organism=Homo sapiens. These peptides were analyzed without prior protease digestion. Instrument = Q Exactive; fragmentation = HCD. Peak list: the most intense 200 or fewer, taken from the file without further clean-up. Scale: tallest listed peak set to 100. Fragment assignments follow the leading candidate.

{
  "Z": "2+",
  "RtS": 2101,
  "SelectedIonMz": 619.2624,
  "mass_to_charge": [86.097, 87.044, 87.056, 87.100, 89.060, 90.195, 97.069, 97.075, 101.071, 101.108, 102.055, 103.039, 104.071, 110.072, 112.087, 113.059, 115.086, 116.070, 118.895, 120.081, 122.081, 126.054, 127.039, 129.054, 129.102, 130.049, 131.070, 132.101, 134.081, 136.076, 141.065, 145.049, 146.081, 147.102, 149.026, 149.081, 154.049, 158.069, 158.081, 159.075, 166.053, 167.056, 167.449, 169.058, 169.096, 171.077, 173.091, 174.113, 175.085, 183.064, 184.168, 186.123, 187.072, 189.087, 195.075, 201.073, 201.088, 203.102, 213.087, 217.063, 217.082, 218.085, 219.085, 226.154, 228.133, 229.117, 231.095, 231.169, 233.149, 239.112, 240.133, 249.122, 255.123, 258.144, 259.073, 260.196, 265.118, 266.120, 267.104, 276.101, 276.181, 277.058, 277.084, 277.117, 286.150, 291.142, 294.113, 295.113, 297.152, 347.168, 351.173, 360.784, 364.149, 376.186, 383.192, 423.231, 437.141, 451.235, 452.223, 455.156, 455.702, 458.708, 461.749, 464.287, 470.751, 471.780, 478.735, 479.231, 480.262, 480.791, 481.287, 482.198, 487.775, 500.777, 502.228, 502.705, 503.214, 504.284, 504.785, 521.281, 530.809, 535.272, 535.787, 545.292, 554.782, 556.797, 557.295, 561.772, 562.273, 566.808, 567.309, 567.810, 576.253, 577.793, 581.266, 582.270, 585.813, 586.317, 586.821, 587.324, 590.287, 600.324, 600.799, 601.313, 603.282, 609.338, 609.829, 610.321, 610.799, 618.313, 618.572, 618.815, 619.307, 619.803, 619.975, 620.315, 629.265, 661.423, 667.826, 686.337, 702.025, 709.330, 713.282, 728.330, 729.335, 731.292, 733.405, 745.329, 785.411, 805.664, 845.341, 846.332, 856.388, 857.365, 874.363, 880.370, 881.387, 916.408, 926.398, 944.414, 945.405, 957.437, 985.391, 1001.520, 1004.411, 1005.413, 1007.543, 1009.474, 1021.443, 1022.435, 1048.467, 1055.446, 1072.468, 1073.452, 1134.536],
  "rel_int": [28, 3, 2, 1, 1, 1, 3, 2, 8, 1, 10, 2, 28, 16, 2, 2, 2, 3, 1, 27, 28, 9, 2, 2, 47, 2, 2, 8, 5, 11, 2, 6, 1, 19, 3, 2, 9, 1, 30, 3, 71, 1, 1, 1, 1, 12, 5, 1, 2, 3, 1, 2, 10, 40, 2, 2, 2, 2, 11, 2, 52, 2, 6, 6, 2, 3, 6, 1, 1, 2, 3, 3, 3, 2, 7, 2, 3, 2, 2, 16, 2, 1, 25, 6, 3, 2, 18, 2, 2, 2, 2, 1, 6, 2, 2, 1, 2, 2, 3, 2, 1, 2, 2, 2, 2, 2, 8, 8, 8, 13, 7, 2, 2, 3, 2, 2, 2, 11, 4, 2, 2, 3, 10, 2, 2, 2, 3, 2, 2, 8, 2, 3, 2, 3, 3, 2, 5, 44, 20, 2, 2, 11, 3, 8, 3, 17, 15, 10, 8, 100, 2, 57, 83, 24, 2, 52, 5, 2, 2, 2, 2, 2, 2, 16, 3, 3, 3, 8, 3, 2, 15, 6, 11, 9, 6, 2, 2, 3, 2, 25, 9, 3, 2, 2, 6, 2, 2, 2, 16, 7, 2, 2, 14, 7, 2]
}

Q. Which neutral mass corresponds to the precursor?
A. 1236.510 Da [(m/z − 1.00728) × 2].

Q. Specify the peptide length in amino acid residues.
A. The peptide is 10 residues long.

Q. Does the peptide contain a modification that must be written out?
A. Yes, the peptide carries oxidation on M10.

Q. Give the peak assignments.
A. 166.05: y1 | 217.08: b2 | 189.09: a2 | 120.08: Imm-F | 277.08: y2-NH3 | 944.41: b8 | 294.11: y2 | 110.07: Imm-H | 276.10: y2-H2O | 1021.44: y8 | 845.34: b7 | 1072.47: b9 | 102.06: Imm-E | 101.07: Imm-Q | 745.33: y6 | 874.36: y7 | 364.15: b3 | 1004.41: y8-NH3 | 452.22: int. THNV | 731.29: b6 | 957.44: y8-CH4SO | 218.09: b2 M+1 | 1055.45: b9-NH3 | 502.71: y8-NH3 2+ | 1005.41: y8-NH3 M+1 | 926.40: b8-H2O | 713.28: b6-H2O | 482.20: int. ETHN | 87.06: Imm-N | 295.11: y2 M+1 | 167.06: y1 M+1

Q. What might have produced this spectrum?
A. SEFETHNVQM(+15.99) (99%)

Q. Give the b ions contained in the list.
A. b2, b3, b6, b7, b8 and b9.